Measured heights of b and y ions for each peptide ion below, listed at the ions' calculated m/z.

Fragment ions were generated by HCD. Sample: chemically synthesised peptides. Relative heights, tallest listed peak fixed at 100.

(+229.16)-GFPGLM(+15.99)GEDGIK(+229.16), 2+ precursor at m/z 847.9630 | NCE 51
287.192,100 = b1
376.276,32 = y1
434.260,43 = b2
489.360,4 = y2
531.313,4 = b3
546.381,24 = y3
588.334,20 = b4
661.408,4 = y4
701.418,4 = b5
847.472,3 = y6

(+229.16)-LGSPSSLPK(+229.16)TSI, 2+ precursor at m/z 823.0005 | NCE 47
219.134,2 = y2
343.254,95 = b1
400.276,90 = b2
487.308,100 = b3
584.361,2 = b4
663.413,3 = b9^2
671.393,32 = b5
677.440,11 = y4
757.453,3 = b11^2
758.425,46 = b6
774.492,58 = y5
871.509,12 = b7
887.576,2 = y6
974.608,2 = y7
1158.693,2 = y9

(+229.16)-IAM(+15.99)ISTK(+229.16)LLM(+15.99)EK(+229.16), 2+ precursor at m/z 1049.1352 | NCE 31
343.254,47 = b1
376.276,100 = y1
414.291,32 = b2
505.318,17 = y2
561.327,16 = b3
618.393,8 = y6^2
652.354,12 = y3
674.411,19 = b4
712.433,7 = y8^2
723.462,6 = b9^2
761.443,21 = b5
765.438,13 = y4
842.493,6 = y10^2
861.501,12 = b11^2
878.012,12 = y11^2
878.522,19 = y5
1219.748,11 = b7
1235.780,12 = y6
1332.833,7 = b8
1336.827,9 = y7
1423.859,20 = y8
1445.917,13 = b9
1536.943,6 = y9
1721.995,10 = b11

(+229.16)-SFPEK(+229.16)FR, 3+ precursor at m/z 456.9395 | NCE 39
175.119,93 = y1
317.202,59 = b1
322.187,10 = y2
340.226,43 = y3^2
404.748,3 = y4^2
453.274,47 = y5^2
464.271,100 = b2
524.316,71 = b5^2
526.808,24 = y6^2
561.323,4 = b3
597.850,33 = b6^2
679.445,2 = y3
690.366,16 = b4
808.488,2 = y4
905.541,12 = y5

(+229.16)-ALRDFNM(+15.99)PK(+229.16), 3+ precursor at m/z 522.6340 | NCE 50
237.168,13 = y2^2
285.700,21 = b3^2
301.207,76 = b1
343.213,69 = b4^2
376.276,76 = y1
414.291,54 = b2
416.748,7 = b5^2
473.328,100 = y2
473.769,19 = b6^2
570.393,6 = b3
685.419,9 = b4
832.488,6 = b5
946.531,15 = b6
1152.603,3 = y7
1190.619,12 = b8